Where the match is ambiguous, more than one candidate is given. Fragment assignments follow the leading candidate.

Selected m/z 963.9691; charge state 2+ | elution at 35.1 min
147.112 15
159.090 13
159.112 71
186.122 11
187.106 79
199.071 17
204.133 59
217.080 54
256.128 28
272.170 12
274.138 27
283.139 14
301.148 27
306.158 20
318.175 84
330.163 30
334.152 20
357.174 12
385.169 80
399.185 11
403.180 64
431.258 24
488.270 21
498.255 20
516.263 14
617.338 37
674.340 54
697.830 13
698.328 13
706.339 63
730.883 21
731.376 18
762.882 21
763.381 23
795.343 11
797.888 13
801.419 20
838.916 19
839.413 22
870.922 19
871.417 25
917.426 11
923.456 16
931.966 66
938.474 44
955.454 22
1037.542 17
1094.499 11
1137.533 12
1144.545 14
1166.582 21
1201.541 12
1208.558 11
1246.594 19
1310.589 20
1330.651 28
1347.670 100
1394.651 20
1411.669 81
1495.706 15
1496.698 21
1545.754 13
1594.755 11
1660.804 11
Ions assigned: {"y1": 147.112, "y2": 204.133, "y3": 318.175, "y4": 431.258, "y5": 617.338, "y9": 1201.541, "y11": 1411.669, "y11^2": 706.339, "y12^2": 762.882, "y14^2": 870.922, "b2": 187.106, "b3": 274.138, "b4": 403.180, "b5": 516.263, "b11": 1310.589, "y2-H2O": 186.122, "y3-NH3": 301.148, "y9-CH4SO": 1137.533, "y11-CH4SO": 1347.670, "y11-NH3": 1394.651, "y11-CH4SO^2": 674.340, "y11-NH3^2": 697.830, "y12-CH4SO^2": 730.883, "y14-CH4SO^2": 838.916, "b3-H2O": 256.128, "b4-H2O": 385.169, "b5-H2O": 498.255, "b11-CH4SO": 1246.594, "b13-CH4SO": 1545.754, "a2": 159.112, "a5": 488.270, "p-CH4SO^2": 931.966, "p-NH3^2": 955.454, "int. SE-H2O": 199.071, "int. SE": 217.080, "int. SEL": 330.163, "int. PIM(+15.99)HQD(+57.02)": 795.343, "imm W": 159.090, "y11-NH3^2 13C": 698.328, "y12^2 13C": 763.381, "y14-CH4SO^2 13C": 839.413, "y14^2 13C": 871.417}
Possible sequences:
1) SVSELPIM(+15.99)HQD(+57.02)WLNGK (confidence 35%)
2) SVSELPIM(+15.99)H(+57.02)QDWLNGK (confidence 35%)
Observed mass: 1925.924 Da

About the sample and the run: Protease used: trypsin. MS/MS on Q Exactive, fragmentation by HCD.